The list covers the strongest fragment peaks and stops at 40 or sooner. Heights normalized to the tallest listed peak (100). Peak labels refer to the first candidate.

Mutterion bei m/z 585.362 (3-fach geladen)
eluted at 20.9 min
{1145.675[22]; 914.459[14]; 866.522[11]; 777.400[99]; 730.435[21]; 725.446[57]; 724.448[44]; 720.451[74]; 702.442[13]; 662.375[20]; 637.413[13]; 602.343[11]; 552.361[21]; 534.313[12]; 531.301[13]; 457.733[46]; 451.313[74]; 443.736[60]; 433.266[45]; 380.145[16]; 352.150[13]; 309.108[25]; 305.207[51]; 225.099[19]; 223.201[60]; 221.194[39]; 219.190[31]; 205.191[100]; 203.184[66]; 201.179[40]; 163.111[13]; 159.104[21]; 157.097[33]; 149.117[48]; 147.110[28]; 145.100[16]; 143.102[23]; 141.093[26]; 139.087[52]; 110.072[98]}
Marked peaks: 451.313 (y1 +K(itraq8)), 552.361 (y2 +T), 720.451 (y4 +PA), 531.301 (b2 +(itraq8)-PE), 602.343 (b3 +A), 702.442 (y4-H2O)
Possible identities:
#1 (itraq8)-PEAK(itraq8)PATK(itraq8)	fairly confident
Molecular formula: C58[13C]21H136N19[15N]3O21
Calculated mass: 1753.0866 Da
Bonds covered: 5 of 7
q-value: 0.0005
Precursor neutral mass: 1753.064 Da
Probably mixed in: (itraq8)-QTQDHISSVK(itraq8), 3+, precursor 584.33. Ions: 534.313 (b2), 637.413 (y3), 662.375 (b3), 724.448 (y4), 777.400 (b4), 914.459 (b5)

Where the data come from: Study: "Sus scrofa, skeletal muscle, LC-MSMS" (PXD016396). The sample is from Sus scrofa domesticus. Sample details: run type: fraction series; strain: Duroc x Landrace x Large White crossbred; material: longissimus dorsi skeletal muscle; multiplexed diets: control (1.31% lysine), lysine deficiency (0.83% lysine), lysine rescue, pooled reference; fraction: 10. The peptides result from digestion with trypsin. Mass spectrometer: Orbitrap Fusion. Fragmentation method: HCD.